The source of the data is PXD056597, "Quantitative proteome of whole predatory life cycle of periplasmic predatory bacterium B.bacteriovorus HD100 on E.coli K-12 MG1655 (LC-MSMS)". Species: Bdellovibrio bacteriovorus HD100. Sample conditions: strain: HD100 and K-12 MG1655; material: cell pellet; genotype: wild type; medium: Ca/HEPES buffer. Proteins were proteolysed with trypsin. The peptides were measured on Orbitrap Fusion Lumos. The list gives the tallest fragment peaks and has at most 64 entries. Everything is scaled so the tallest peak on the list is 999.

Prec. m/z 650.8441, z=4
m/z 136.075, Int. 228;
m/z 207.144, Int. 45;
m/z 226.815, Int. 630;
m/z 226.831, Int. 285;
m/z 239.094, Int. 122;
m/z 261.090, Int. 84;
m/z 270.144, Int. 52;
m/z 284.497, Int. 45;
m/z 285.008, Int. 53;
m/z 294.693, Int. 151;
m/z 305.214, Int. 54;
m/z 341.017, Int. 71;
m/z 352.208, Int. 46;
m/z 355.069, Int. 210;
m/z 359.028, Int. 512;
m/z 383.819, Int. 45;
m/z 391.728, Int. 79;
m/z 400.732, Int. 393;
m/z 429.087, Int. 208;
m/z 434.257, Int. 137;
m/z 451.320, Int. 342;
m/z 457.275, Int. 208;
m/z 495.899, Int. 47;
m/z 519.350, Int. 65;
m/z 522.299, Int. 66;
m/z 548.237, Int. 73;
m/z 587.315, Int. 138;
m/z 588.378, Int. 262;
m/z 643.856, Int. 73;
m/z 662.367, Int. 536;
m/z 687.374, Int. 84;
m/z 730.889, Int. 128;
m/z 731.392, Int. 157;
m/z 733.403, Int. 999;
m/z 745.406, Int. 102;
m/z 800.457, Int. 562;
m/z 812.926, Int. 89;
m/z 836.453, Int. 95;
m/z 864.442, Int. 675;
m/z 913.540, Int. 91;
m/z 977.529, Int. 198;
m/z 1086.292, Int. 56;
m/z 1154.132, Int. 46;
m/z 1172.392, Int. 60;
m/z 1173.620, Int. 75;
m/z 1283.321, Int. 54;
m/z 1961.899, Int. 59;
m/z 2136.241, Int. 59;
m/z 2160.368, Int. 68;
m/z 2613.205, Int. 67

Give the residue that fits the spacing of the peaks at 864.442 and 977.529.
The residue mass of leucine or isoleucine (L/I) is 113.084, which matches the gap of 113.087.

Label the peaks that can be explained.
y1 +K(+304.21) at 451.320 | y2 +H at 588.378 | y2 2+ at 294.693 | y3 2+ +D at 352.208 | y4 +P at 800.457 | y4 2+ at 400.732 | y5 +L at 913.540 | y5 2+ at 457.275 | y7 +ME at 1173.620 | y7 2+ at 587.315 | y8 2+ +L at 643.856 | y9 2+ +S at 687.374 | y10 2+ +S at 730.889 | b1 +(+304.21)-E at 434.257 | b3 +ID at 662.367 | b4 +A at 733.403 | b5 +M at 864.442 | b6 +L at 977.529 | y4-H2O 2+ at 391.728 | a2 at 519.350 | a5 at 836.453 | internal ME at 261.090 | Y immonium at 136.075 | cleaved tag at 305.214 | y10 2+ isotope at 731.392

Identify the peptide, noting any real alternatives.
(+304.21)-EIDAMLYSSLMELPDHK(+304.21) - confident, 99%

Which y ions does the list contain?
y1, y2, y3, y4, y5, y7, y8, y9 and y10.